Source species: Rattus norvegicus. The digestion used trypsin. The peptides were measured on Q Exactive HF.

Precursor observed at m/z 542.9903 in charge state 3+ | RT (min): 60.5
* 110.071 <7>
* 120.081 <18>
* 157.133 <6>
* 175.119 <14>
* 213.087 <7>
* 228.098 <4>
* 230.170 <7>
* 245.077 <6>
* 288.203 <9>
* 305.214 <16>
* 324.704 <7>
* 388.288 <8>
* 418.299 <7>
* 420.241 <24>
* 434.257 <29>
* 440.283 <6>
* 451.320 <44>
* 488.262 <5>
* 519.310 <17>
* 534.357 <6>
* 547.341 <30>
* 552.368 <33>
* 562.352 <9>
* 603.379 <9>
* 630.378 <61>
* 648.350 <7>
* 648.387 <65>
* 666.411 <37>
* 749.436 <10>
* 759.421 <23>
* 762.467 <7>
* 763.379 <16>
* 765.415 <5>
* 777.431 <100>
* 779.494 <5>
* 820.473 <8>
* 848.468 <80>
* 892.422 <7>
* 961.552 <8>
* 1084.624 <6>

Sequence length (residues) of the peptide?
Number of residues: 9.

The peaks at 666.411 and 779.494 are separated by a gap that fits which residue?
The two peaks differ by 113.083; this matches leucine or isoleucine (L/I), residue mass 113.084.

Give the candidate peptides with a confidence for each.
(+304.21)-ELTEALNTK(+304.21) 0.99

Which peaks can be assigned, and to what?
b4	777.431
b5	848.468
b3	648.387
b3-H2O	630.378
y1	451.320
y3	666.411
y2	552.368
b2	547.341
b1	434.257
b4-H2O	759.421
cleaved tag	305.214
a4	749.436
a5	820.473
b6	961.552
y3-H2O++	324.704
y4-NH3	762.467
y2-H2O	534.357
y4	779.494

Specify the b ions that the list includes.
b1, b2, b3, b4, b5 and b6.

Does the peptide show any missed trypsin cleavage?
Zero.

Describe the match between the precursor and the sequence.
The calculated m/z is 542.9901, so the error is +0.3 ppm.